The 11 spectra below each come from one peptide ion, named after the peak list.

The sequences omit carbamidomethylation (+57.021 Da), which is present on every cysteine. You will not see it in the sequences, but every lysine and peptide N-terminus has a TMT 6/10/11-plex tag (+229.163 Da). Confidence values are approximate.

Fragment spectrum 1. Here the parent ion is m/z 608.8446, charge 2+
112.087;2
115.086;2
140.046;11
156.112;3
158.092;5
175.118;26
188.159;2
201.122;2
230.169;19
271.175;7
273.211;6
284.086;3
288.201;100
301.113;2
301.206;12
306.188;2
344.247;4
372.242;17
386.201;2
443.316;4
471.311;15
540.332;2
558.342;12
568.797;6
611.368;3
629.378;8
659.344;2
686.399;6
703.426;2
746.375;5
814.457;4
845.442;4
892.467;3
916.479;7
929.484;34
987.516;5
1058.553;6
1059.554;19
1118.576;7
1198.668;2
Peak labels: 112.087: immonium R-NH3, 158.092: y1-NH3, 175.118: y1, 230.169: whole tag, 271.175: y2-NH3, 273.211: a1, 288.201: y2, 301.113: int GQD, 301.206: b1, 344.247: a2, 372.242: b2, 386.201: y3-NH3, 443.316: a3, 471.311: b3, 540.332: b4-H2O, 558.342: b4, 611.368: b5-H2O, 629.378: b5, 659.344: y6, 686.399: b6, 746.375: y7, 814.457: b7, 845.442: y8, 916.479: y9, 929.484: b8
Interpretation: AAVSAGQDIR (confidence 0.99)
Mods: only the fixed ones; Formula: C48[13C]4H90N15[15N]O17; Cleavages seen: 9 of 9; From protein: Uncharacterized protein (NEMVEDRAFT_v1g239950, A7RQD5); Neutral mass: 1215.675 Da

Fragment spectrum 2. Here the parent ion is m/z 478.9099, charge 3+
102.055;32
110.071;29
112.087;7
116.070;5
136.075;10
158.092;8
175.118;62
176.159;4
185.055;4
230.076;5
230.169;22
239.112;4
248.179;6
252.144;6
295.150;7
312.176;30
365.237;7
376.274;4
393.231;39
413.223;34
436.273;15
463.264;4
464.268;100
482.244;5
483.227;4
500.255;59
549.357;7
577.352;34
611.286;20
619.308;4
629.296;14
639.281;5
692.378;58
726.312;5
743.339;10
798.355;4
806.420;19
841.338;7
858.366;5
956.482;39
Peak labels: 102.055: immonium E, 110.071: immonium H, 112.087: immonium R-NH3, 136.075: immonium Y, 158.092: y1-NH3, 175.118: y1, 230.076: int DN, 230.169: whole tag, 239.112: int TH, 295.150: y2-NH3, 312.176: y2, 365.237: a1, 393.231: b1, 413.223: y3, 436.273: a2, 464.268: b2, 482.244: y4-H2O, 483.227: y4-NH3, 500.255: y4, 549.357: a3, 577.352: b3, 611.286: y5-H2O, 629.296: y5, 692.378: b4, 726.312: y6-NH3, 743.339: y6, 806.420: b5, 841.338: y7-NH3, 858.366: y7
Interpretation: YALDNESTHR (confidence 0.99)
Mods: only the fixed ones; Formula: C58[13C]4H96N17[15N]O21; Cleavages seen: 9 of 9; From protein: Uncharacterized protein (NEMVEDRAFT_v1g96877, A7RXJ5); Neutral mass: 1433.708 Da

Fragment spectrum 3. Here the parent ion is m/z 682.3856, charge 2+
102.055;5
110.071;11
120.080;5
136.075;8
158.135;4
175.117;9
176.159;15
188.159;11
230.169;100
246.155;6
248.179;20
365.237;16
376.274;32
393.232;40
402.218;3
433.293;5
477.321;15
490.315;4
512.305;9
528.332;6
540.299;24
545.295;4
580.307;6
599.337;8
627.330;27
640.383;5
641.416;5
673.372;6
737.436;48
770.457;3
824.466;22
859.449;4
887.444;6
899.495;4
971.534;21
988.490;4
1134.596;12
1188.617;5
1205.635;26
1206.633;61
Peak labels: 120.080: immonium F, 136.075: immonium Y, 230.169: whole tag, 365.237: a1, 376.274: y1, 393.232: b1, 477.321: y2, 512.305: a2, 540.299: b2, 599.337: a3, 627.330: b3, 640.383: y3, 673.372: p-H2O++, 737.436: y4, 824.466: y5, 859.449: a5, 887.444: b5, 971.534: y6, 988.490: b6
Interpretation: YFSPYTK (confidence 0.99)
Mods: only the fixed ones; Formula: C61[13C]8H100N10[15N]2O16; Cleavages seen: 6 of 6; From protein: ZP domain-containing protein (NEMVEDRAFT_v1g204836, A7S0C9); Neutral mass: 1362.757 Da

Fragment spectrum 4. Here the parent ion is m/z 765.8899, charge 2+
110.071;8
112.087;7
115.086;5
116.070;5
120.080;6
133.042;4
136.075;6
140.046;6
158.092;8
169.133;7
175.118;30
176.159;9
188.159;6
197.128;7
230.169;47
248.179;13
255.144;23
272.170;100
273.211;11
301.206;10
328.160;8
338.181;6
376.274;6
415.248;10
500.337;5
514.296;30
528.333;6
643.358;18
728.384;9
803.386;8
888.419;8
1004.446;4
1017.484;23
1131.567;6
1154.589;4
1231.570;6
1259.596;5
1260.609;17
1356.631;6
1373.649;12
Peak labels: 112.087: immonium R-NH3, 133.042: immonium C(cam), 158.092: y1-NH3, 175.118: y1, 230.169: whole tag, 255.144: y2-NH3, 272.170: y2, 273.211: a1, 301.206: b1, 415.248: b2, 500.337: a3, 514.296: y4, 528.333: b3, 643.358: b4, 728.384: y6, 803.386: b5, 888.419: y7, 1017.484: b7
Interpretation: ANLDCVDIEPR (confidence 0.99)
Mods: only the fixed ones; Formula: C61[13C]4H108N17[15N]O22S; Cleavages seen: 8 of 10; From protein: Macrophage mannose receptor 1-like (NEMVEDRAFT_v1g196785, A7RGD7); Neutral mass: 1529.765 Da

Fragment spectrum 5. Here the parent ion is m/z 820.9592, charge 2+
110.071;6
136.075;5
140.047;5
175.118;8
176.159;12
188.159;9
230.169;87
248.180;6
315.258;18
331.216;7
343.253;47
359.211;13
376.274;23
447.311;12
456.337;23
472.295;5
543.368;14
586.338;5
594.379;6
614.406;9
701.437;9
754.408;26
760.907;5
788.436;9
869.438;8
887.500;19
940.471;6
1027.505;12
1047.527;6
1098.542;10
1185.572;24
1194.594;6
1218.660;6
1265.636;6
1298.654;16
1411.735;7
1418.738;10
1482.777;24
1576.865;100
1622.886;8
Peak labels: 230.169: whole tag, 315.258: a1, 343.253: b1, 376.274: y1, 447.311: y2, 456.337: b2, 543.368: b3, 594.379: y3, 614.406: b4, 701.437: b5, 754.408: y4, 869.438: y5, 887.500: b7, 940.471: y6, 1027.505: y7, 1047.527: b8, 1098.542: y8, 1185.572: y9, 1194.594: b9, 1265.636: b10, 1298.654: y10
Interpretation: LISASADCFAK (confidence 0.99)
Mods: only the fixed ones; Formula: C67[13C]8H123N15[15N]2O21S; Cleavages seen: 10 of 10; From protein: CARD domain-containing protein (NEMVEDRAFT_v1g160179, A7RLM8); Neutral mass: 1639.904 Da

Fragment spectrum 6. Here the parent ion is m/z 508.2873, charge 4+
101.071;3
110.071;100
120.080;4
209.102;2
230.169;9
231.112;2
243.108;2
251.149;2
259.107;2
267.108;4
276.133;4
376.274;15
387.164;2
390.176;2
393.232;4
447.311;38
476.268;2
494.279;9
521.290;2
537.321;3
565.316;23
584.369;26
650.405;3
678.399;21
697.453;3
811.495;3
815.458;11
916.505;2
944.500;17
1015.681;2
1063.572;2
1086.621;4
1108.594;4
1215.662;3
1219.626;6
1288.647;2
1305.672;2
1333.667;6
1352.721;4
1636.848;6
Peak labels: 101.071: immonium Q, 110.071: immonium H, 120.080: immonium F, 209.102: int HA, 230.169: whole tag, 243.108: int QN, 251.149: int LH, 267.108: int HE, 276.133: int FQ, 376.274: y1, 390.176: int FQN, 393.232: b1, 447.311: y2, 476.268: b2-H2O, 494.279: b2, 537.321: a3, 565.316: b3, 584.369: y3, 650.405: a4, 678.399: b4, 697.453: y4, 811.495: y5, 815.458: b5, 916.505: a6, 944.500: b6, 1086.621: y7, 1215.662: y8, 1219.626: b8, 1305.672: a9, 1333.667: b9, 1352.721: y9, 1636.848: b12-H2O
Interpretation: YTALHEFQNLHAK (confidence 0.99)
Mods: only the fixed ones; Formula: C88[13C]8H146N22[15N]2O24; Cleavages seen: 11 of 12; From protein: Glycogen [starch] synthase (NEMVEDRAFT_v1g164483, A7RZD4); Neutral mass: 2029.120 Da

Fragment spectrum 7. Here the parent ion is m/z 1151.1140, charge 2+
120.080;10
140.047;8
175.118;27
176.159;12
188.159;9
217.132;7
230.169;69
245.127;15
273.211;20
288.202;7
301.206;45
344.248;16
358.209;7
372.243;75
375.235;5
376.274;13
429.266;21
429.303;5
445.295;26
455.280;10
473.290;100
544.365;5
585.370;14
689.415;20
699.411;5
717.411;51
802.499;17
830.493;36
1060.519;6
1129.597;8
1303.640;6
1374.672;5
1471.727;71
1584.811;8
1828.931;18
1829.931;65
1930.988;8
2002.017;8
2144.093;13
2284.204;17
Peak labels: 120.080: immonium F, 175.118: y1, 217.132: int PF-CO, 230.169: whole tag, 245.127: int PF, 273.211: a1, 288.202: y2, 301.206: b1, 344.248: a2, 358.209: y3-NH3, 372.243: b2, 375.235: y3, 445.295: a3, 455.280: b3-H2O, 473.290: b3, 585.370: y5, 689.415: a5, 699.411: y6, 717.411: b5, 802.499: a6, 830.493: b6, 1060.519: y9, 1303.640: y12, 1374.672: y13, 1471.727: y14, 1584.811: y15, 1828.931: y17
Interpretation: AATPFLPAGSVCSNNPLSIR (confidence 0.99)
Mods: only the fixed ones; Formula: C98[13C]4H166N27[15N]O30S; Cleavages seen: 13 of 19; From protein: Radial spoke head 10 homolog B (NEMVEDRAFT_v1g175935, A7T074); Neutral mass: 2300.213 Da

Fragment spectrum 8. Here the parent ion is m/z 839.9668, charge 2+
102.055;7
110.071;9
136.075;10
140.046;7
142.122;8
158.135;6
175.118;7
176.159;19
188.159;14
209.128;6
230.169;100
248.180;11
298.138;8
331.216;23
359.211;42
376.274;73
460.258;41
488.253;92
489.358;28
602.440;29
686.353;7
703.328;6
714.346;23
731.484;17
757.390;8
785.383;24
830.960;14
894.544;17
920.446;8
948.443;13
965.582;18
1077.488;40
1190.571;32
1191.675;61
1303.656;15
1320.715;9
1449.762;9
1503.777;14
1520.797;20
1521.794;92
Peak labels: 102.055: immonium E, 136.075: immonium Y, 230.169: whole tag, 298.138: int PEA, 331.216: a1, 359.211: b1, 376.274: y1, 460.258: a2, 488.253: b2, 489.358: y2, 602.440: y3, 686.353: a4, 703.328: int PEAYEL, 714.346: b4, 731.484: y4, 757.390: a5, 785.383: b5, 830.960: p-H2O++, 894.544: y5, 920.446: a6, 948.443: b6, 965.582: y6, 1077.488: b7, 1190.571: b8, 1191.675: y8, 1303.656: b9, 1320.715: y9
Interpretation: EEPEAYELLK (confidence 0.99)
Mods: only the fixed ones; Formula: C71[13C]8H125N13[15N]2O24; Cleavages seen: 8 of 9; From protein: trimethyllysine dioxygenase (NEMVEDRAFT_v1g208460, A7S8L4); Neutral mass: 1677.919 Da

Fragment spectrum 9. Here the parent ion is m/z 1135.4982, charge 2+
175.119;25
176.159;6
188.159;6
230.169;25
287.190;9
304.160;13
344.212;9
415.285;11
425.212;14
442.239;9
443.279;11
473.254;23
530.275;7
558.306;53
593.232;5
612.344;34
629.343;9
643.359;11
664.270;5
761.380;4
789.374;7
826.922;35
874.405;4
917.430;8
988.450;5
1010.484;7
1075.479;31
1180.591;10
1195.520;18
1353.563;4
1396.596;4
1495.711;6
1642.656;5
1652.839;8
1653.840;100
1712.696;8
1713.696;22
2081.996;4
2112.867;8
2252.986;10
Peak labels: 175.119: y1, 230.169: whole tag, 287.190: b1, 304.160: y2, 344.212: b2, 415.285: a3, 443.279: b3, 558.306: b4, 593.232: y4, 629.343: b5, 664.270: y5, 761.380: a6, 789.374: b6, 874.405: y7, 917.430: b7, 988.450: y9, 1075.479: y10, 1195.520: b9, 1353.563: y12, 1396.596: b12, 1712.696: y15
Interpretation: GGVDACQYDSGGPLACEER (confidence 0.90)
Mods: only the fixed ones; Formula: C89[13C]4H145N26[15N]O35S2; Cleavages seen: 14 of 18; Neutral mass: 2268.982 Da

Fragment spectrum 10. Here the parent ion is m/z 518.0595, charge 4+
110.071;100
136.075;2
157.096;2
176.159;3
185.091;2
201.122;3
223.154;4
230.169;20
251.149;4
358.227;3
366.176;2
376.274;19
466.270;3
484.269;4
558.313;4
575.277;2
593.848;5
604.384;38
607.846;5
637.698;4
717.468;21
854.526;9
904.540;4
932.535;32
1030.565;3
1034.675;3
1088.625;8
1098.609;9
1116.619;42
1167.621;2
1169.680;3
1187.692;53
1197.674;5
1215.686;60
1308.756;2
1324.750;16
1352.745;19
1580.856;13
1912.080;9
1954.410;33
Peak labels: 110.071: immonium H, 157.096: int PS-CO, 185.091: int PS, 223.154: int HL-CO, 230.169: whole tag, 251.149: int HL, 358.227: b1, 366.176: int HLD, 376.274: y1, 575.277: b3, 604.384: y3, 717.468: y4, 854.526: y5, 904.540: a4, 932.535: b4, 1088.625: a6, 1098.609: b6-H2O, 1116.619: b6, 1187.692: a7, 1197.674: b7-H2O, 1215.686: b7, 1324.750: a8, 1352.745: b8, 1580.856: b10
Interpretation: QCGKPSVHLDLK (confidence 0.99)
Mods: only the fixed ones; Formula: C83[13C]12H160N21[15N]3O24S; Cleavages seen: 9 of 11; From protein: Uncharacterized protein (NEMVEDRAFT_v1g243714, A7S9A6); Neutral mass: 2068.209 Da

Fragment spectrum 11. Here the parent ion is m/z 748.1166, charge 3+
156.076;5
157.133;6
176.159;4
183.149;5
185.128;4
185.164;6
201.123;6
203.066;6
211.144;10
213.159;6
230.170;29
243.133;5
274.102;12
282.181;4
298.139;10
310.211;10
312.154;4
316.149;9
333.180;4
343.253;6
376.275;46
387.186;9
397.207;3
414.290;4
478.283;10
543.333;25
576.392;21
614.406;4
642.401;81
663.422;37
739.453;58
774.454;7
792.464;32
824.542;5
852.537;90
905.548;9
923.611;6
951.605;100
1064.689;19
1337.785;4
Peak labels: 157.133: int AI-CO, 183.149: int PL-CO, 185.128: int AI, 185.164: int LV-CO, 201.123: int IS, 203.066: int SD, 211.144: int PL, 213.159: int LV, 230.170: whole tag, 243.133: int IE, 274.102: int SDA, 298.139: int ISD-H2O, 310.211: int VPL, 316.149: int ISD, 343.253: b1, 376.275: y1, 387.186: int ISDA, 397.207: int AEVP, 414.290: b2, 543.333: b3, 576.392: y3, 614.406: a4, 642.401: b4, 663.422: y4, 739.453: b5, 774.454: y5-H2O, 792.464: y5, 824.542: a6, 852.537: b6, 905.548: y6, 923.611: a7, 951.605: b7, 1064.689: b8, 1337.785: b11
Interpretation: IAEVPLVISDAIESVTK (confidence 0.99)
Mods: only the fixed ones; Formula: C96[13C]8H178N20[15N]2O31; Cleavages seen: 13 of 16; From protein: Large ribosomal subunit protein uL4 C-terminal domain-containing protein (NEMVEDRAFT_v1g237610, A7SZ61); Neutral mass: 2241.328 Da

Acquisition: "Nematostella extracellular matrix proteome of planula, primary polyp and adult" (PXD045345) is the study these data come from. The sample was sourced from Nematostella vectensis. The protease here was trypsin. Source instrument: Q Exactive.